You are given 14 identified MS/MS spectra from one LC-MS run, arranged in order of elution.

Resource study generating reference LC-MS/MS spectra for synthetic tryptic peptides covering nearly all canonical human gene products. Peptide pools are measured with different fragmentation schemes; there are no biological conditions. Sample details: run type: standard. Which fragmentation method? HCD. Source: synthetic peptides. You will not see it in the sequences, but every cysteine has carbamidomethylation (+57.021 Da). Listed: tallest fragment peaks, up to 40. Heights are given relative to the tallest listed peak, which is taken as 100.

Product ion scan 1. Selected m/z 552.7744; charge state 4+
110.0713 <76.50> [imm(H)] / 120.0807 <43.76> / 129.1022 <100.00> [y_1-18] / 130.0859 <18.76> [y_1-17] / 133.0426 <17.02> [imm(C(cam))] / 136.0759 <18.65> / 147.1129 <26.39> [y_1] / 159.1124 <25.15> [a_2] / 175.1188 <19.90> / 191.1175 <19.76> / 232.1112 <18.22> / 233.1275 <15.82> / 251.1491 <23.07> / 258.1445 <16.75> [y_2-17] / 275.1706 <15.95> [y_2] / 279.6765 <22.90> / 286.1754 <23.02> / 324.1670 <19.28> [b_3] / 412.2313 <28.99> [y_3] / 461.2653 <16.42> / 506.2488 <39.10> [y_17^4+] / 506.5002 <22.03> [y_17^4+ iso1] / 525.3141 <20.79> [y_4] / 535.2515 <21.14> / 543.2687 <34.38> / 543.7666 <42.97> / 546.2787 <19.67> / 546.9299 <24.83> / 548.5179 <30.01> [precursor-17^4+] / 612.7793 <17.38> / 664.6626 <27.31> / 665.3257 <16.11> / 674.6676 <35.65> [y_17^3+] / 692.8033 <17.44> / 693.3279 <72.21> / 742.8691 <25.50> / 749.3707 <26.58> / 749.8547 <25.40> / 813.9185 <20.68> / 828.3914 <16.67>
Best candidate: SVHCVQQGRPSSSCLLHQK (probable, 90%)
Theoretical neutral mass: 2207.0688 Da
Cleavages seen: 6 of 18

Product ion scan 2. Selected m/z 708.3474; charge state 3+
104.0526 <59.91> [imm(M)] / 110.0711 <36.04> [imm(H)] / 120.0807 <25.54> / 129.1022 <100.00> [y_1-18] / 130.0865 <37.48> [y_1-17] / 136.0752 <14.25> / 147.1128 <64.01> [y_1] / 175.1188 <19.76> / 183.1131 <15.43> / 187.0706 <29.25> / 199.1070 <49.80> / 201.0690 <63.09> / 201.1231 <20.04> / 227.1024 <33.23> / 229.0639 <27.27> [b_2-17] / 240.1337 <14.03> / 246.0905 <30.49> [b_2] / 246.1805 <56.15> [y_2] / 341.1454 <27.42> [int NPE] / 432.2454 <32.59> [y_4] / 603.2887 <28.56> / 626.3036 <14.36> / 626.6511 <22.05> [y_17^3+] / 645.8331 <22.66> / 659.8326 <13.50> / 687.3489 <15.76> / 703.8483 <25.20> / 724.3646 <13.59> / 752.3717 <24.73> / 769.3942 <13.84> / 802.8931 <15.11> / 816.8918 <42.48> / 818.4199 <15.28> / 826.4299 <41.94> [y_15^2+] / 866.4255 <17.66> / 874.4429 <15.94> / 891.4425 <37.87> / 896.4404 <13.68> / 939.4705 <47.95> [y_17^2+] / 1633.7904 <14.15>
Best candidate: MNPENEQHRLGSGLQGEVK (probable, 90%)
Theoretical neutral mass: 2122.0225 Da
Cleavages seen: 5 of 18

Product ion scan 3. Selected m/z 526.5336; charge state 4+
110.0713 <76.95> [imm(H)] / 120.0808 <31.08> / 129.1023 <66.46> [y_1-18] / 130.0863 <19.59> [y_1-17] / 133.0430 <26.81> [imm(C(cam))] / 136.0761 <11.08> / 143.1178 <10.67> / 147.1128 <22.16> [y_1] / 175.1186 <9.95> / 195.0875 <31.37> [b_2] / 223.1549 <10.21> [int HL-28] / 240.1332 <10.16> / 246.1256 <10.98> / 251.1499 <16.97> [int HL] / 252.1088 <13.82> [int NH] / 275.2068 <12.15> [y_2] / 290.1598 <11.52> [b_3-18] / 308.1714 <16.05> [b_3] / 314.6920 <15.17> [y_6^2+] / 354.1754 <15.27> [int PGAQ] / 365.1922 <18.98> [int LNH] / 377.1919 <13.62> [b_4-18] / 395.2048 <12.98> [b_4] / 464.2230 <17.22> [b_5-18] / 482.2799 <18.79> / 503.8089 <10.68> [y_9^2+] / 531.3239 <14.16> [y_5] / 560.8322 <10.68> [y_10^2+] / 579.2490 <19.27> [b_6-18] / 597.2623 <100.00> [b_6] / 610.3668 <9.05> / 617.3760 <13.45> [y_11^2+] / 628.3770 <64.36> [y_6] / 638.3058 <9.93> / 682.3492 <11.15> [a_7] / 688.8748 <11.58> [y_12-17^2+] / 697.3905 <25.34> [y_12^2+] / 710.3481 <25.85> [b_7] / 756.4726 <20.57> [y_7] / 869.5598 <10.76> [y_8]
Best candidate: HGLSSDLCLNHLKPGAQKK (secure, 99%)
Theoretical neutral mass: 2102.1055 Da
Cleavages seen: 14 of 18

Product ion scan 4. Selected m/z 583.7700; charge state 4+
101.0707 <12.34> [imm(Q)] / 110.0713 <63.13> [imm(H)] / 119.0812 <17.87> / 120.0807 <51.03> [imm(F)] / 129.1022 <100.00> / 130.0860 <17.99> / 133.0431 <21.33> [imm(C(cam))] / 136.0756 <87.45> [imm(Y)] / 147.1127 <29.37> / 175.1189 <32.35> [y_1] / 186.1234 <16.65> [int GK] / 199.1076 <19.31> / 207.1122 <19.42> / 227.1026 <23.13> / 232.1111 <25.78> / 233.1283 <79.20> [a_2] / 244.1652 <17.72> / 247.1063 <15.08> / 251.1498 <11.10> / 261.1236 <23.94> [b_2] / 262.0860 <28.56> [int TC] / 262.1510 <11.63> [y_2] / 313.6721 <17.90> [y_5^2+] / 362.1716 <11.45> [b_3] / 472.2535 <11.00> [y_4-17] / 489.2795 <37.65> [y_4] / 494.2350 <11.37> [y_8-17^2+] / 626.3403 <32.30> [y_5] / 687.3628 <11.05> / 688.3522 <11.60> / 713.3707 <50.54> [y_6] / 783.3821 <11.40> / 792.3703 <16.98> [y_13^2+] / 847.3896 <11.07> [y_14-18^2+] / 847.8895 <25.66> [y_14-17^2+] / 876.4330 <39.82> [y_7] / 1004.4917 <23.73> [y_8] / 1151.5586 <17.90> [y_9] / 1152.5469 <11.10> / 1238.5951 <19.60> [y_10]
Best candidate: PYTCVQCGKSFQYSHNLSR (secure, 99%)
Theoretical neutral mass: 2331.0525 Da
Cleavages seen: 12 of 18

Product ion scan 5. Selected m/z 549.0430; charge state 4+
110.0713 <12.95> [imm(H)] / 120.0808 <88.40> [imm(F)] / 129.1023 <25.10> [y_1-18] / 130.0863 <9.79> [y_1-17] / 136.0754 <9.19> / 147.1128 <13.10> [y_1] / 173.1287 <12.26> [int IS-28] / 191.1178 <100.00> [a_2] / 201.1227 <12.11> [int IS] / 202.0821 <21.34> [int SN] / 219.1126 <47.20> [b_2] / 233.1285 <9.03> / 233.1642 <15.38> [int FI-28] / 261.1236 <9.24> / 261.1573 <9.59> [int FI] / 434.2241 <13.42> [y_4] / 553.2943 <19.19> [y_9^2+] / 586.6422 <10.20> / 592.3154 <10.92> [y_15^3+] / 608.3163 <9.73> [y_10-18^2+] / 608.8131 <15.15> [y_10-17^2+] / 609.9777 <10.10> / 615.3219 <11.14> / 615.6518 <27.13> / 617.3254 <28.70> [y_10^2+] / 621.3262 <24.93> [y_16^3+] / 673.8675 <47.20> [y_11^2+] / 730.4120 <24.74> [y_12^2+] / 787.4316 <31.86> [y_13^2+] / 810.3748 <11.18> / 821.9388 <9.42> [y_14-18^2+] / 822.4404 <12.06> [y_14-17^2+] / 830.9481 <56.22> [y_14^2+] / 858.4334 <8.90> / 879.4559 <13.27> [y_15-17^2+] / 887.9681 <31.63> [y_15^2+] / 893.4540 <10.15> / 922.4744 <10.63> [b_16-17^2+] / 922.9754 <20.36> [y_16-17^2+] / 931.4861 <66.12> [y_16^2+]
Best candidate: AFISNSNLIQHQRIHTGEK (secure, 99%)
Theoretical neutral mass: 2192.1450 Da
Cleavages seen: 11 of 18

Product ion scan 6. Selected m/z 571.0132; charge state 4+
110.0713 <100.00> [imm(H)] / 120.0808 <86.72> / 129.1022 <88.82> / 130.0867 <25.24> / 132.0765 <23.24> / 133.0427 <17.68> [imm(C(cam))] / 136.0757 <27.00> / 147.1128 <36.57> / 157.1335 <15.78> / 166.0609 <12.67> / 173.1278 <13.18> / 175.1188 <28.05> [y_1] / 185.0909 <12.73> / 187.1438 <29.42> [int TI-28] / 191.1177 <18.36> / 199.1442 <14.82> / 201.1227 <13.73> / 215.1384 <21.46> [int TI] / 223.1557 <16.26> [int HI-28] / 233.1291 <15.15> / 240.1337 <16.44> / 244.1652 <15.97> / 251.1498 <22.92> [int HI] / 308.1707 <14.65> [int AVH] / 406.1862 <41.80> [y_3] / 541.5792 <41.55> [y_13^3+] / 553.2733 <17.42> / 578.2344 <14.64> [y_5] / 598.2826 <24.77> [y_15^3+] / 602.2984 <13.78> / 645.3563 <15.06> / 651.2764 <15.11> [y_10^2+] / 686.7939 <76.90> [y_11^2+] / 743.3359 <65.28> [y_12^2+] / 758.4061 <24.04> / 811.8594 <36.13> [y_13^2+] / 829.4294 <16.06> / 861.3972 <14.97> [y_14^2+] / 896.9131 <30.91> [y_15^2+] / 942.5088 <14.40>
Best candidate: NCTIAVHIAHRDWEGDACR (secure, 99%)
Theoretical neutral mass: 2280.0277 Da
Cleavages seen: 9 of 18

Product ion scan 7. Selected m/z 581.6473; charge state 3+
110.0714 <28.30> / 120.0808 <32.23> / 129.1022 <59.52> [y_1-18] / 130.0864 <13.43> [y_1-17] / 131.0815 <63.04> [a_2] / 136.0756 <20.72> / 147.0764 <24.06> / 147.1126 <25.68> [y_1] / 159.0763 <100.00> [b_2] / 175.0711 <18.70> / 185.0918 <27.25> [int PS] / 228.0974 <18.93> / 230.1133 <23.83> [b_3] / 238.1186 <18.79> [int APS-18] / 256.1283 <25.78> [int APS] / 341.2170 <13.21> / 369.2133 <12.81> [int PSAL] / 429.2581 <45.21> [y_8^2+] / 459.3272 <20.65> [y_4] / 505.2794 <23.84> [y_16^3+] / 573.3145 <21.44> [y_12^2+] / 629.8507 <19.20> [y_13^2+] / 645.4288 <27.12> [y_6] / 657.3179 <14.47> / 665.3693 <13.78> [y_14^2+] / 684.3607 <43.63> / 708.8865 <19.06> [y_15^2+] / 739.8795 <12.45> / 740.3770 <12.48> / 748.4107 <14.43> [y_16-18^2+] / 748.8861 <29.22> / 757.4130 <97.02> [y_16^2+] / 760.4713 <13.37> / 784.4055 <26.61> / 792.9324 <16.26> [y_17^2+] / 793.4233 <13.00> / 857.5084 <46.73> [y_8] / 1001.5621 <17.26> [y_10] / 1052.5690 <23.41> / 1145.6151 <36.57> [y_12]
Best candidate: SAAPSALGSGSPDSVAKLK (secure, 99%)
Theoretical neutral mass: 1741.9210 Da
Cleavages seen: 11 of 18

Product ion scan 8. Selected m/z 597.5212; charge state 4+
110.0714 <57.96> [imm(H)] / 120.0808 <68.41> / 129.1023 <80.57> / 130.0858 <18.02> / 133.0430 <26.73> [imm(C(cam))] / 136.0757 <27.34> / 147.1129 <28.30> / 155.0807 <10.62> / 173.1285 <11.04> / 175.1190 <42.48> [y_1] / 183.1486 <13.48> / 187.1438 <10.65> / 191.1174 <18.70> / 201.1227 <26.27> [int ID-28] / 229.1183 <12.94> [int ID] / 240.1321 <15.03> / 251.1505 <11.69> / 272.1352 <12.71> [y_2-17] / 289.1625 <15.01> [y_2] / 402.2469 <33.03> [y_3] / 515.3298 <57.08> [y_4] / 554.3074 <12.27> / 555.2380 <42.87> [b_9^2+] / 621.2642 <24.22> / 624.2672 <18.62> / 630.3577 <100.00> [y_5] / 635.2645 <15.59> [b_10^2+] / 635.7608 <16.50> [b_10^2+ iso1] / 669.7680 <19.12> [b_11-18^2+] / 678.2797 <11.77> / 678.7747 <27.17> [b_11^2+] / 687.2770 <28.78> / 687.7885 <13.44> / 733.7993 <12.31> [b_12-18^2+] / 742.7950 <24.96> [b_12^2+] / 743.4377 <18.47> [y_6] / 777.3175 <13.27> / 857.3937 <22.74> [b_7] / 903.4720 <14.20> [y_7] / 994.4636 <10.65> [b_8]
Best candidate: PVRNCTEHDCSQCIDLLNR (secure, 99%)
Theoretical neutral mass: 2386.0576 Da
Cleavages seen: 12 of 18

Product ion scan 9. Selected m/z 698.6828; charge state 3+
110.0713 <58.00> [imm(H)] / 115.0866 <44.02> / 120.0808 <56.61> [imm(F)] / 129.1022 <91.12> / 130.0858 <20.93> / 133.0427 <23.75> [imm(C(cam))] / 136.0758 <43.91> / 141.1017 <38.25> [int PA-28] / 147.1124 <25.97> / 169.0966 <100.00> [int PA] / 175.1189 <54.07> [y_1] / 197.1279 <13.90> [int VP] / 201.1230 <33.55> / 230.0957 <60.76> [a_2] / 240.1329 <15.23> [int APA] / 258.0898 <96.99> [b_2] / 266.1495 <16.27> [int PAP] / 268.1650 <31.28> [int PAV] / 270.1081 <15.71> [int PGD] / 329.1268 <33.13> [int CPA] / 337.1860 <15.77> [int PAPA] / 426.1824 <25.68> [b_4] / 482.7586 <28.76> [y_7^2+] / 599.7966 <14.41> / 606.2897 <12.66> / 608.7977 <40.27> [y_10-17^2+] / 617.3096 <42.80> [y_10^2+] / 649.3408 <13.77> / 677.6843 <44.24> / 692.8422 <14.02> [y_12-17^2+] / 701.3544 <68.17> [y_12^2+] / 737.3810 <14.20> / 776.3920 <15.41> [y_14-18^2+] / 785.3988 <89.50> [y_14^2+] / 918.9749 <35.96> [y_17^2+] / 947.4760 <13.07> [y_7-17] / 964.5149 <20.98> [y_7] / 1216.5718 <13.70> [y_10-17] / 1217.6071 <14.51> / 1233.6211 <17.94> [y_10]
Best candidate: PCPAVPAPAPGDTHFRTFR (probable, 90%)
Theoretical neutral mass: 2093.0265 Da
Cleavages seen: 7 of 18

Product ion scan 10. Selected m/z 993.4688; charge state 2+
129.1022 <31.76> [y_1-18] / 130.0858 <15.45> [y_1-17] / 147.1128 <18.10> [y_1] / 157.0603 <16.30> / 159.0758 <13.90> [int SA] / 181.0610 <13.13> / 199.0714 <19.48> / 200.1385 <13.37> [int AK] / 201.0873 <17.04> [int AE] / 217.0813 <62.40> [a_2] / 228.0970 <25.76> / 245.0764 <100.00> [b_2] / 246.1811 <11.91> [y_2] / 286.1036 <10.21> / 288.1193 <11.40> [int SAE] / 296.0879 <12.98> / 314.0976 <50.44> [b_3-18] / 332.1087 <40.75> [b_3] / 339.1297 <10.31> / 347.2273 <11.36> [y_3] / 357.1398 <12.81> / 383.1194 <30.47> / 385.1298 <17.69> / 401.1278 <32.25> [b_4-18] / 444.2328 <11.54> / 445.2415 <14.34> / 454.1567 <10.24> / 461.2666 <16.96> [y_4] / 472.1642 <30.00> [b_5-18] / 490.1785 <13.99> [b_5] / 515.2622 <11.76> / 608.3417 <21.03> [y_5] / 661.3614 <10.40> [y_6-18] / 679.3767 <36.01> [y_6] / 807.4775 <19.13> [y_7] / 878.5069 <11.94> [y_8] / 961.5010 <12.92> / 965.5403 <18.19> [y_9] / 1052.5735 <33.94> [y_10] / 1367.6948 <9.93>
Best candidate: DESSAESDISSAKAFNTVK (secure, 99%)
Theoretical neutral mass: 1984.9225 Da
Cleavages seen: 13 of 18

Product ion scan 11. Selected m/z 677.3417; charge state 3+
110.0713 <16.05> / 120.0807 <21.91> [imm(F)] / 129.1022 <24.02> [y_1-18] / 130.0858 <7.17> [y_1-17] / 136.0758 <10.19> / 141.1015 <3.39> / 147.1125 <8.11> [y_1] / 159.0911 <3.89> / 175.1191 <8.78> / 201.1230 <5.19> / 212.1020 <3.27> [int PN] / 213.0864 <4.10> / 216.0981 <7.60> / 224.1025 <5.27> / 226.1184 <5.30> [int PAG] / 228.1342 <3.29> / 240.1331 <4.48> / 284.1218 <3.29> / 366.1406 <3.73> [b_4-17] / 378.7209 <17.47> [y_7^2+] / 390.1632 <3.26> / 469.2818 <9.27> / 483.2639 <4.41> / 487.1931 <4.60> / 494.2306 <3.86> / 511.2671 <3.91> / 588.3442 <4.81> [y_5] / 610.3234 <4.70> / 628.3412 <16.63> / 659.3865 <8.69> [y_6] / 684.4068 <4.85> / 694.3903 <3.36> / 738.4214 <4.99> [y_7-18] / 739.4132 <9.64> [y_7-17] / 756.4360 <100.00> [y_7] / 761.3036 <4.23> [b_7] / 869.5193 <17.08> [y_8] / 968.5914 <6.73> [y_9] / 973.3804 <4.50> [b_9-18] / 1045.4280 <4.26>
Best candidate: NGPNCFAETAVIPAGREVK (probable, 90%)
Theoretical neutral mass: 2029.0051 Da
Cleavages seen: 7 of 18

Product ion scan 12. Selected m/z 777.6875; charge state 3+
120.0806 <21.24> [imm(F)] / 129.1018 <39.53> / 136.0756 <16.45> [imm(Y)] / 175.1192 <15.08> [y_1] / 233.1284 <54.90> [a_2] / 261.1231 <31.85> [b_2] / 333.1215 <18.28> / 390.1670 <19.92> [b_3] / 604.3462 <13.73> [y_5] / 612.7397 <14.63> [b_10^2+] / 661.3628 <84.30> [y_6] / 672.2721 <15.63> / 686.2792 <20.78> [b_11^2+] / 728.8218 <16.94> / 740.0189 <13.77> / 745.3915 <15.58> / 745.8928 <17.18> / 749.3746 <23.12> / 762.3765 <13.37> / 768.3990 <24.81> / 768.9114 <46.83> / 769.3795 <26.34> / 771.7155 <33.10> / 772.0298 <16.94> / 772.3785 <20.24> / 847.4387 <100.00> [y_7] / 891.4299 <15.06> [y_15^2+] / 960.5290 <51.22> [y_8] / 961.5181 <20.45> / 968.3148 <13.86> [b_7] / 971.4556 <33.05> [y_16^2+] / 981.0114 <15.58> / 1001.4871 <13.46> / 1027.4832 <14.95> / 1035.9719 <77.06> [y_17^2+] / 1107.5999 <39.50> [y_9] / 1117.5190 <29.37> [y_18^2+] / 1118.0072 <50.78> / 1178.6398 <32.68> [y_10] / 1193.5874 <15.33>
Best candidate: PYECEECGKAFLWGSQLTR (secure, 99%)
Theoretical neutral mass: 2330.0460 Da
Cleavages seen: 12 of 18

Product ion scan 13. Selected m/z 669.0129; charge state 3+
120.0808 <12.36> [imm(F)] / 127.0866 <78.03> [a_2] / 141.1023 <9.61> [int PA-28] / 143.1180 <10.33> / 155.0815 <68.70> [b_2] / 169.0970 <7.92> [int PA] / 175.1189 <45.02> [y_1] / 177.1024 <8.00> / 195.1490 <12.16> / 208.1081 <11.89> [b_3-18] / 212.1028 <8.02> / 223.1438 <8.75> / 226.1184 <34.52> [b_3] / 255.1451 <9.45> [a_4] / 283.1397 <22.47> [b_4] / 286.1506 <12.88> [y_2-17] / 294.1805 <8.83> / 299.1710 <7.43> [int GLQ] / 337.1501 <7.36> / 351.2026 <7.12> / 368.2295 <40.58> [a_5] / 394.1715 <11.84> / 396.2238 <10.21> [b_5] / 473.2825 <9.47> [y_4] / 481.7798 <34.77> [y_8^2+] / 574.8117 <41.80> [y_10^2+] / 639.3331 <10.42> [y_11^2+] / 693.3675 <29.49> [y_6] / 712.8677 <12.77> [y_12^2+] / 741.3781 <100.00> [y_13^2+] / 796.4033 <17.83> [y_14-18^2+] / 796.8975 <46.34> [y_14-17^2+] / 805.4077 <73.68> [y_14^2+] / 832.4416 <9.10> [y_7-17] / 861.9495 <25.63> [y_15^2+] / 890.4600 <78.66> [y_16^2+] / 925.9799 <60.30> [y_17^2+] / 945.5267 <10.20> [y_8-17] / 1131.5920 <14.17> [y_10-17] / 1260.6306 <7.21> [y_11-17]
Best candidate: GPAGLQGFEGELRGYAVQR (secure, 99%)
Theoretical neutral mass: 2004.0177 Da
Cleavages seen: 12 of 18

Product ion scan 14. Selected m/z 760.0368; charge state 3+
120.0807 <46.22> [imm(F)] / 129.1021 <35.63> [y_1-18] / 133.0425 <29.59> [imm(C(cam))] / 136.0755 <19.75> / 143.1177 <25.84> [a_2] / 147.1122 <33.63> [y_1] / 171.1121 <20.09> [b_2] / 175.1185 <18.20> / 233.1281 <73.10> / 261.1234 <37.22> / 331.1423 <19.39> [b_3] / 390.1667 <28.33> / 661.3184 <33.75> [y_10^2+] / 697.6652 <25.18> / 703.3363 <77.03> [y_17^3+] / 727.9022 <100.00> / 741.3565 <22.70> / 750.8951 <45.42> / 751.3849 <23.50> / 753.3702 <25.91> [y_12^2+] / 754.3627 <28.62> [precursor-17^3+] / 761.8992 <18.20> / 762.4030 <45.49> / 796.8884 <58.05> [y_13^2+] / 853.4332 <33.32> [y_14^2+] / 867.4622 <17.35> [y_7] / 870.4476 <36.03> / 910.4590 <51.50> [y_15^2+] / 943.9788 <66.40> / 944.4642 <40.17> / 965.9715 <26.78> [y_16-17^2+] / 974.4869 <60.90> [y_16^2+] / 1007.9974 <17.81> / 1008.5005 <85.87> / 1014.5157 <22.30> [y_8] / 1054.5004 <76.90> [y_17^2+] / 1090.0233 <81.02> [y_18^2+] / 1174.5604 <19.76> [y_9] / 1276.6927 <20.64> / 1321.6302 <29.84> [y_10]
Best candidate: VACQNLSAIFCFQSETKFK (secure, 99%)
Theoretical neutral mass: 2277.0922 Da
Cleavages seen: 12 of 18